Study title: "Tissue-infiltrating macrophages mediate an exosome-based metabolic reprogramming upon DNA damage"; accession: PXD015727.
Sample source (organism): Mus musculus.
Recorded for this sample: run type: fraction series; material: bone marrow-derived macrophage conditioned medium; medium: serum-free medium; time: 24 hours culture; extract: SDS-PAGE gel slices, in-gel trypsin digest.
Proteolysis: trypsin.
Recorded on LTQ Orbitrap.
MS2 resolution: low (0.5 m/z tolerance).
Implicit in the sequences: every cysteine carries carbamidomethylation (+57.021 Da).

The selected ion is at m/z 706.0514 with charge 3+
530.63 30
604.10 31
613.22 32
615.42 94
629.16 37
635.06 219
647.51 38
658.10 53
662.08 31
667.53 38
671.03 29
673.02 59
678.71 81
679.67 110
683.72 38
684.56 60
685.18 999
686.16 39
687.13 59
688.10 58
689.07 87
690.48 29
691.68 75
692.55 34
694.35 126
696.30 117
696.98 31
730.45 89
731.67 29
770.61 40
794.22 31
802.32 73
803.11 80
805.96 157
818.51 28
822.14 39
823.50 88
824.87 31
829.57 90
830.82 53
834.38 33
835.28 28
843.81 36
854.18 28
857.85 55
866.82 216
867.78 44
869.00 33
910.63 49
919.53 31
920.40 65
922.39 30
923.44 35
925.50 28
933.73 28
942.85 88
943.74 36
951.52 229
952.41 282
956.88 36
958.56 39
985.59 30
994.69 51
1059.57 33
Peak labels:
mz,ion
615.42,y_6
730.45,y_7 +D
829.57,y_8 +V
958.56,y_9 +E
1059.57,y_10 +T
866.82,y_15^2+
951.52,y_17^2+ +GI
823.50,b_7
910.63,b_8 +S
685.18,b_12-H2O^2+
Top candidate: TLGIKYFSM[+15.9949]TEVDKLGIGK
How sure: secure
Close rivals: nothing close
Modifications: oxidation on M9 | Formula: C96H158N22O29S | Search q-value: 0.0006